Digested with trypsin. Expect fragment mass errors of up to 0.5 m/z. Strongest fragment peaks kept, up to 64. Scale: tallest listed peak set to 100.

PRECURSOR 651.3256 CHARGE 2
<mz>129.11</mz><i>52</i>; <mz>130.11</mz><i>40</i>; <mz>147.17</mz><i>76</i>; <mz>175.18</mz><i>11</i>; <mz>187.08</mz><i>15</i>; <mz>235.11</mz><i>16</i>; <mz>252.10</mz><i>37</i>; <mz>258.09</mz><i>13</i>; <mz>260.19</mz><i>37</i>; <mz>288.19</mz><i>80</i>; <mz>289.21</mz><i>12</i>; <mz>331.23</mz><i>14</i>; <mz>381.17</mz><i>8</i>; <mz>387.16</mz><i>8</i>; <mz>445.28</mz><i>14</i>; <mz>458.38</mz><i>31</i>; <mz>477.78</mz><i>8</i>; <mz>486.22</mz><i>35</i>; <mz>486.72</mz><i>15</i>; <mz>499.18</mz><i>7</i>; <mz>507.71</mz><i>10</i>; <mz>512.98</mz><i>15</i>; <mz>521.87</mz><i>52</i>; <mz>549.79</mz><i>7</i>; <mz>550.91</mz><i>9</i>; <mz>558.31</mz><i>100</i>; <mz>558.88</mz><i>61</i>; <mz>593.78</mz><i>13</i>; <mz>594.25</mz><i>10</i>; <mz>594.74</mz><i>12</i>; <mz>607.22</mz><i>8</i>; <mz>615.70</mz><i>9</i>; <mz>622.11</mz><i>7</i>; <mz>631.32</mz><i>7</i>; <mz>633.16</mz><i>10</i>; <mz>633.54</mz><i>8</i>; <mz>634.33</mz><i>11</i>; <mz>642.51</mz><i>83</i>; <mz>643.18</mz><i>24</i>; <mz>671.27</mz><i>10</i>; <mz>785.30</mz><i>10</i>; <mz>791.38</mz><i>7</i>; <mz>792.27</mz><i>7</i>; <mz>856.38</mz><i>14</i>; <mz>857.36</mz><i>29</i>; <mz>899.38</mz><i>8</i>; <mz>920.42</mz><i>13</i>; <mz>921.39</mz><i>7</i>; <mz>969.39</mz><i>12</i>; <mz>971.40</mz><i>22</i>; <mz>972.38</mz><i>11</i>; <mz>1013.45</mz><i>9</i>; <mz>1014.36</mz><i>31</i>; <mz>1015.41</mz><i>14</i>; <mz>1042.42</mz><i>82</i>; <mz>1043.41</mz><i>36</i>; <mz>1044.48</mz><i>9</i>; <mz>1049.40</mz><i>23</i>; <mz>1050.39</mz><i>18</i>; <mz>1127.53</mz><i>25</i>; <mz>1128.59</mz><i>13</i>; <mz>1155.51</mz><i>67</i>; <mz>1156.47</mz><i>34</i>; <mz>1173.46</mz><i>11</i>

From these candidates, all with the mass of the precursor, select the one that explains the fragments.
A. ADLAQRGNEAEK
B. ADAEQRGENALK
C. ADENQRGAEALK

Answer B: ADAEQRGENALK. Looking at matched b and y ions, we get 7 for A, 19 for B and 11 for C.

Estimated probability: 0.99
Fragment matches: 129.11 = y1-18; 147.17 = y1; 187.08 = b2; 258.09 = b3; 260.19 = y2; 331.23 = y3; 387.16 = b4; 445.28 = y4; 458.38 = y8^2; 486.22 = b9^2; 521.87 = b10^2; 558.31 = y10^2; 615.70 = y11^2; 631.32 = y6; 642.51 = precursor-18^2; 671.27 = b6; 857.36 = b8; 971.40 = b9; 972.38 = b9 iso1; 1042.42 = b10; 1043.41 = b10 iso1; 1127.53 = a11; 1155.51 = b11; 1156.47 = b11 iso1